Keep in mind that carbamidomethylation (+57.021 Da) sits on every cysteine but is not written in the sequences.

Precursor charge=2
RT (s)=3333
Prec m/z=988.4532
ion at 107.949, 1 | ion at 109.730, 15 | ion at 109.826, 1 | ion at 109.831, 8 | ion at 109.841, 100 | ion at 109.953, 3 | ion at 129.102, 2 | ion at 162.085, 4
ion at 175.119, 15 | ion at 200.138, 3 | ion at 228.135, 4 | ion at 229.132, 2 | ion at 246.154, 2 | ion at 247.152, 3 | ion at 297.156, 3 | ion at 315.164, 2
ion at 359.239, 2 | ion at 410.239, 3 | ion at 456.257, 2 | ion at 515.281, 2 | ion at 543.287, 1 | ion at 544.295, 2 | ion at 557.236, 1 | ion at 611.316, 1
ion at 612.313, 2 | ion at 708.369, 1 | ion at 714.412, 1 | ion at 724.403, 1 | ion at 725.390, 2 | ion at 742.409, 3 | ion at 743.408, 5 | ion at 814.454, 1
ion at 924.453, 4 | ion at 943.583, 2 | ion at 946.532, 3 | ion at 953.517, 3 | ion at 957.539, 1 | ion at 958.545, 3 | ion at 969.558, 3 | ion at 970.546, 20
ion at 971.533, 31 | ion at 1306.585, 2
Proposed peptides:
- (pyro)-QAMKDITYEQCEHLAR	0.90
Mods: cyclisation to pyroglutamate on the N-terminus | Molecular formula: C83H130N24O28S2 | Calculated mass: 1974.8928 Da | Error: -0.5 ppm | Share of listed intensity explained: 9% | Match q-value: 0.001 | Observed mass: 1974.892 Da | Residues the ladder does not order: Q1-D5, T7-H13
Annotated peaks:
y1: 175.119
y2: 246.154
y3: 359.239
y10: 1306.585
b5: 557.236
y2-NH3: 229.132

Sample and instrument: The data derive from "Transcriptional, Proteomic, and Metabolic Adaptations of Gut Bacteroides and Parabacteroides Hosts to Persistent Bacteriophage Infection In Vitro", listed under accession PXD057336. The digestion used trypsin. Instrument and fragmentation method: Orbitrap Exploris 480, HCD.